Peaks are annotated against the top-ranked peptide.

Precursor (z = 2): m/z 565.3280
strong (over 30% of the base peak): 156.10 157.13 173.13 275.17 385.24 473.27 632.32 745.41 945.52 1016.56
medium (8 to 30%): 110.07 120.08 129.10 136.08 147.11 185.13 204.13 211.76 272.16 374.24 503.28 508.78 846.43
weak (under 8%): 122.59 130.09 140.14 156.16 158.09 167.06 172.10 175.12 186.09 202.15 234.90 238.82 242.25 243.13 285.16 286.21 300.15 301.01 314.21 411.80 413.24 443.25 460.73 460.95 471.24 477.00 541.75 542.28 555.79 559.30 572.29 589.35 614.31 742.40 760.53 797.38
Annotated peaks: y1-H2O at 129.10, y1-NH3 at 130.09, y1 at 147.11, a2 at 157.13, b2 at 185.13, y2 at 204.13, int(LE) at 243.13, int(AK[Lactyl]) at 272.16, y3 at 275.17, int(K[Lactyl]L-CO) at 286.21, int(EVA) at 300.15, int(K[Lactyl]L) at 314.21, y4 at 374.24, b3 at 385.24, int(K[Lactyl]LE) at 443.25, int(LEEV) at 471.24, y8++ at 473.27, y5 at 503.28, y9++ at 508.78, int(K[Lactyl]LEE) at 572.29, y6-H2O at 614.31, y6 at 632.32, y7 at 745.41, y8 at 945.52, y9 at 1016.56
Peptide call: LAK[Lactyl]LEEVAGK (confidence 0.90)
Mass error: +2.1 ppm; Explained intensity: 66%; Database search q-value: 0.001; Order not fixed by the main ion series: none

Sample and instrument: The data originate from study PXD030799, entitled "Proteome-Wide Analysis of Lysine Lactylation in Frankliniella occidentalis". Material from Frankliniella sp. BIOUG14947-G11 was analysed. Experimental condition: material: whole insect; extract: anti-lactyllysine immunoaffinity enrichment. Digestion: trypsin. Spectra were recorded on Q Exactive HF using HCD fragmentation.